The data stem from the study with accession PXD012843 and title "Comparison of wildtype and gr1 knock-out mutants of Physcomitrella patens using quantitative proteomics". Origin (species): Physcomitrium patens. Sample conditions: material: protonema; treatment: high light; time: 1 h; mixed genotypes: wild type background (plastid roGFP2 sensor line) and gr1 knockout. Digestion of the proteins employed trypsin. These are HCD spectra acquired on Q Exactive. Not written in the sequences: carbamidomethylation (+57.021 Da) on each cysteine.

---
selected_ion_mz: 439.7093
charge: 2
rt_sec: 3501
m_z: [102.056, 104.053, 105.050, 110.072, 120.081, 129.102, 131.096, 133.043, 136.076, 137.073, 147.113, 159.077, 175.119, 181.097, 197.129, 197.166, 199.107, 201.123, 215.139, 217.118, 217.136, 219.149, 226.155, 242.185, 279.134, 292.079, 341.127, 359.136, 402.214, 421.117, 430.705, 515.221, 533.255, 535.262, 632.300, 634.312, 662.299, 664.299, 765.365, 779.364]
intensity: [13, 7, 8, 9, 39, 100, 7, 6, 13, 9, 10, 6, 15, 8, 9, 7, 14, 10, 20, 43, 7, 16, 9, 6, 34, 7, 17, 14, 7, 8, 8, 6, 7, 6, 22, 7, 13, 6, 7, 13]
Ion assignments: 217.118 y2 +PT | 242.185 b2 +KL | 402.214 b3 +C | 533.255 b4 +M | 662.299 b5 +E | 102.056 y1-18 | 199.107 y2-18 | 430.705 precursor-18^2 | 421.117 CME internal | 104.053 imm M | 133.043 imm C(cam)
Proposed peptide: KLCMEPT
Est. probability: 95%
Calculated monoisotopic mass: 877.4038 Da
Error: +0.3 ppm
Explained intensity: 23%
Bond coverage: 4 of 6
Precursor neutral mass: 877.404 Da
Peptide ends: one end was not made by the enzyme